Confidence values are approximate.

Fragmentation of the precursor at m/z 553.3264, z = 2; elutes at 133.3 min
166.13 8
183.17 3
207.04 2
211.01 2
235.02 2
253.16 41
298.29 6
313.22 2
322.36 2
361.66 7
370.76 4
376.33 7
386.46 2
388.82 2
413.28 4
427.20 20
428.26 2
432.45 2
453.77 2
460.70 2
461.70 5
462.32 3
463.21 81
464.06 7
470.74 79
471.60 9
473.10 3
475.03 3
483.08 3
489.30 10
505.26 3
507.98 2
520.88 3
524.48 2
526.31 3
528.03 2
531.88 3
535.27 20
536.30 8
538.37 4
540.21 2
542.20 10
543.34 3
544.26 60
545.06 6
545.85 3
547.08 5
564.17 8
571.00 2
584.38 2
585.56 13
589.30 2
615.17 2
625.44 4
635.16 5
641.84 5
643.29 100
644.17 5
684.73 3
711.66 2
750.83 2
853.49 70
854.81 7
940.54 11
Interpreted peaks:
m/z 166.13: y1
m/z 253.16: y2
m/z 463.21: y4
m/z 564.17: y5
m/z 635.16: y6
m/z 542.20: b4
m/z 643.29: b5
m/z 853.49: b7
m/z 940.54: b8
m/z 625.44: b5-18
m/z 544.26: p-18(2+)
m/z 464.06: y4 13C
m/z 543.34: b4 13C
m/z 644.17: b5 13C
Peptide candidates:
1. (tmt)-AGIATPISF (confident)
Modified residues: a TMT 6/10/11-plex tag on the N-terminus; Calculated monoisotopic mass: 1104.6382 Da; Intensity explained: 58%; Bond coverage: 5 of 8; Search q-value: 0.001; Protein match: Protein kinase domain-containing protein (PAPYR_4618, A0ABQ8UJD5); Measured neutral mass: 1104.638 Da; Order not shown by the fragments: A1-I3, P6-I7

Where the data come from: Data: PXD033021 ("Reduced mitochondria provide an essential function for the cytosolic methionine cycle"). Sample from Paratrimastix pyriformis. Sample conditions: material: cells; tmt channels: differential centrifugation subcellular fractions (LOPIT). The digest was prepared with trypsin. These are CID spectra acquired on Orbitrap Fusion. Fragment m/z values are accurate only to about 0.5.